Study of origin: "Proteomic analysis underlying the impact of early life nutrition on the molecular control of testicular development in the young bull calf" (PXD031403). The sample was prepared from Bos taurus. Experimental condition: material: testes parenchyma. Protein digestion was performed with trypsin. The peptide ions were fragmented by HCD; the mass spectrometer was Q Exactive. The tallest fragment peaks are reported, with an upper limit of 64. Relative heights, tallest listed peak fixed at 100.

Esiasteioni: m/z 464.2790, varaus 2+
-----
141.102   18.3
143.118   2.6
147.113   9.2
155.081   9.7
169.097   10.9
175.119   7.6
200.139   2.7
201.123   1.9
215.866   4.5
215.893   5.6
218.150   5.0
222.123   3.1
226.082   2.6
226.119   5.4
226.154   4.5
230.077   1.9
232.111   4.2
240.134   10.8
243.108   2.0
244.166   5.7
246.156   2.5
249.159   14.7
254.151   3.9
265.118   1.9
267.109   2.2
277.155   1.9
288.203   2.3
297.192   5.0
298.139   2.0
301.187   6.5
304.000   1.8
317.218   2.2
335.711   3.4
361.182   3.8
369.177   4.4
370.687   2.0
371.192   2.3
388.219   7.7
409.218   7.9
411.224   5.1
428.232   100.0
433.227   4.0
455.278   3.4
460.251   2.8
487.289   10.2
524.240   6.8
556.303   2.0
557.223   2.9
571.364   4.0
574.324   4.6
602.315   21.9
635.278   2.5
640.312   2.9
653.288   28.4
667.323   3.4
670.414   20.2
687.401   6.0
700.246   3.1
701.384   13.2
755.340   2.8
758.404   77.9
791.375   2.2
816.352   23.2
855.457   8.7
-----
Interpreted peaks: y1 147.11 | b2-H2O 240.13 | y6++ 335.71 | prec-H2O++ 455.28 | y6 670.41
Rank 1: EKPEALIK - high, 85%
Modified residues: none | Calculated monoisotopic mass: 926.5437 Da | Precursor error: -0.3 ppm | Intensity explained: 8% | Backbone bonds with an ion: 2 of 7 | Protein match: Gem-associated protein 5 (GEMIN5, E1BJG3) | Protein positions: 833-840 | Taxon: Bos taurus | Measured neutral mass: 926.543 Da
Likely also present: APGVDVSGPK, charge 2, m/z 463.75; its peaks: b2 169.10 | b3 226.12 | y2 244.17 | y3 301.19 | y4 388.22 | y5 487.29 | y6 602.32 | y7 701.38 | y8 758.40 | y9 855.46